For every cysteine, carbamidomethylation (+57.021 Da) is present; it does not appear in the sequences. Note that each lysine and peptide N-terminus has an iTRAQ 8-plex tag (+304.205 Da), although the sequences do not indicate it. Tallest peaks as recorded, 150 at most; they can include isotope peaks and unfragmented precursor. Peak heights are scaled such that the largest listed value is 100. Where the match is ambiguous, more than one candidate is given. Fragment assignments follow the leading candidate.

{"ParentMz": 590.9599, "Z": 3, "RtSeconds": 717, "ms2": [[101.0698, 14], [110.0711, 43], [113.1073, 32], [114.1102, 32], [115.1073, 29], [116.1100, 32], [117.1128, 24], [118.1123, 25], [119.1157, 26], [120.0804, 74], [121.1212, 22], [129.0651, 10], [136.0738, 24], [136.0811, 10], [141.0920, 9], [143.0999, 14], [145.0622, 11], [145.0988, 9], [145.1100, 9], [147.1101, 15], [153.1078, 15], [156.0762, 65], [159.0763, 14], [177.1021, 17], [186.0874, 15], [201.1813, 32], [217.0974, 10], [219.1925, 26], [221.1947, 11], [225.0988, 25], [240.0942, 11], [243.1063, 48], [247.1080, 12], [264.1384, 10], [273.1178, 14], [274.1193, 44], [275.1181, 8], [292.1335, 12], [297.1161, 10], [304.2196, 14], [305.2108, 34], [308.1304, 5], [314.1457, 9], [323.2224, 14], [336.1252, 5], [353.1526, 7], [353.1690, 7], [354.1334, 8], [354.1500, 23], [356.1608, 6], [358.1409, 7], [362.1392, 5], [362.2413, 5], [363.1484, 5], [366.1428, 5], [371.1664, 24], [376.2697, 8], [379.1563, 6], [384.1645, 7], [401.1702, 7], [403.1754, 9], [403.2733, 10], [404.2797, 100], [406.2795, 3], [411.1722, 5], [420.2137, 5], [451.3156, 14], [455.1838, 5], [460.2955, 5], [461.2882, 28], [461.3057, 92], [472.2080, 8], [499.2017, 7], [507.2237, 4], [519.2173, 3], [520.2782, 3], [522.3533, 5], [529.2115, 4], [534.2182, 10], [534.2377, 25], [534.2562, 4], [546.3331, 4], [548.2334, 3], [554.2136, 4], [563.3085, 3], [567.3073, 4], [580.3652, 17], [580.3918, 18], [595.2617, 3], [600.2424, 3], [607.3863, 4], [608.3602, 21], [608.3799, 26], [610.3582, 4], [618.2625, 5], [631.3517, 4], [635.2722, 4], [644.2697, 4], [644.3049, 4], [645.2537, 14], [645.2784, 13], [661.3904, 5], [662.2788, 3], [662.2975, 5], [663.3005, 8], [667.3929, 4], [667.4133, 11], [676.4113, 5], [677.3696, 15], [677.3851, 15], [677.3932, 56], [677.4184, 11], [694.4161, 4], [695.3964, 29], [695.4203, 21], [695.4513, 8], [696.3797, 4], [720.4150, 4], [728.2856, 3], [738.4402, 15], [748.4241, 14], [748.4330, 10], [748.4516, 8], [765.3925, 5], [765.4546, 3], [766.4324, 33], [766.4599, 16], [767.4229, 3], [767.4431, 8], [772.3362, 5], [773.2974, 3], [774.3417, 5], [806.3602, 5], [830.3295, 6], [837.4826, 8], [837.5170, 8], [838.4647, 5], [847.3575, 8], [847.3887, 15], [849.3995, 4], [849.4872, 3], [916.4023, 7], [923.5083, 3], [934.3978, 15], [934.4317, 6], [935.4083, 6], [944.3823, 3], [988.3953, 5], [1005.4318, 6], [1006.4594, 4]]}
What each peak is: 156.0762 y1+ +H, 243.1063 y2+ +S, 371.1664 y3+ +Q, 186.0874 y3++, 534.2377 y4+ +Y, 662.2975 y5+ +Q, 847.3575 y7+ +GQ, 934.3978 y8+ +S, 1005.4318 y9+ +A, 404.2797 b1+ +V, 461.3057 b2+ +G, 608.3799 b3+ +F, 695.3964 b4+ +S, 766.4324 b5+ +A, 837.4826 b6+ +A, 225.0988 y2-H2O+, 353.1526 y3-H2O+, 354.1334 y3-NH3+, 644.2697 y5-H2O+, 645.2537 y5-NH3+, 772.3362 y6-H2O+, 830.3295 y7-NH3+, 916.4023 y8-H2O+, 988.3953 y9-NH3+, 677.3932 b4-H2O+, 748.4330 b5-H2O+, 580.3652 a3+, 738.4402 a5+, 159.0763 int. SA, 273.1178 int. SGQ, 314.1457 int. GQQ, 101.0698 Imm-Q, 110.0711 Imm-H, 136.0738 Imm-Y, 305.2108 cleaved tag, 113.1073 reporter ion, 114.1102 reporter ion, 115.1073 reporter ion, 116.1100 reporter ion, 117.1128 reporter ion, 118.1123 reporter ion, 119.1157 reporter ion, 121.1212 reporter ion, 935.4083 y8+ isotope
Shortlist: {"VGFSAASGQQYQSH": 0.99}
PTMs: only the fixed ones | Molecular formula: C70[13C]7H115N22[15N]O25 | Backbone bonds with an ion: 12 of 13 | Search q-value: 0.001 | Neutral mass: 1769.858 Da | Specificity: one end was not made by the enzyme

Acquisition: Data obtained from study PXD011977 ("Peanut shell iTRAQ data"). Taxonomy: Arachis hypogaea. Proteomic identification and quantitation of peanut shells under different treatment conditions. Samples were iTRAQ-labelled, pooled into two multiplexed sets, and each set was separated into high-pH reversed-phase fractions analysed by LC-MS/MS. Recorded for this sample: run type: fraction series; material: shell; extract: high-pH reversed-phase peptide fraction; itraq channels: mixed treatment conditions. The peptides result from digestion with trypsin. Run on TripleTOF 5600.